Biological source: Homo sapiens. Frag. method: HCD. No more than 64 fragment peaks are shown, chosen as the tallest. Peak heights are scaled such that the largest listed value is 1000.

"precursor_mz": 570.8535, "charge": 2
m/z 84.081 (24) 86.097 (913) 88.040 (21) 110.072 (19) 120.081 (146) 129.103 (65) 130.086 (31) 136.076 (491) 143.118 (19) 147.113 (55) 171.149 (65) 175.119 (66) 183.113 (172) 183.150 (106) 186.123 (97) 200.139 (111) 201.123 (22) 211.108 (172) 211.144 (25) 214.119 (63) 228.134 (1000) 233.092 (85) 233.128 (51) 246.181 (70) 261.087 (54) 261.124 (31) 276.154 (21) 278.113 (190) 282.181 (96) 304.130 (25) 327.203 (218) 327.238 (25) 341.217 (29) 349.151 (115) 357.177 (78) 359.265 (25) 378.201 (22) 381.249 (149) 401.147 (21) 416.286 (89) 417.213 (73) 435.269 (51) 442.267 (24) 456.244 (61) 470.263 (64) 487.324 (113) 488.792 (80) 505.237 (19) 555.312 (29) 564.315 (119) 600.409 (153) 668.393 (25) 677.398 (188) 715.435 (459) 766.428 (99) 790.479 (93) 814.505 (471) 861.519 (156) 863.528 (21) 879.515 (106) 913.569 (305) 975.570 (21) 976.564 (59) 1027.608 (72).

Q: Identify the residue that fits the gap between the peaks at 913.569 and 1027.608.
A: A residue mass of 114.043, that of asparagine (N), matches the observed gap of 114.039.

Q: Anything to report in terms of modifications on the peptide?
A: The answer is no.

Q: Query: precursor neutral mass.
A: The calculation (m/z − 1.00728) × 2 returns 1139.692 Da.

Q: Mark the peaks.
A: 147.113: y1 +K, 246.181: y2 +V, 359.265: y3 +L, 416.286: y4 +G, 487.324: y5 +A, 600.409: y6 +I, 715.435: y7 +D, 814.505: y8 +V, 913.569: y9 +V, 1027.608: y10 +N, 228.134: b2 +LN, 327.203: b3 +V, 129.103: y1-H2O, 130.086: y1-NH3, 211.108: b2-NH3, 200.139: a2, 186.123: int. NV-CO, 214.119: int. NV, 341.217: int. AGLV, 357.177: int. DIAG, 84.081: imm. K-NH3, 86.097: imm. L/I, 88.040: imm. D

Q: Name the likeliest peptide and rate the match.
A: LNVVDIAGLVK
Posterior probability: 0.99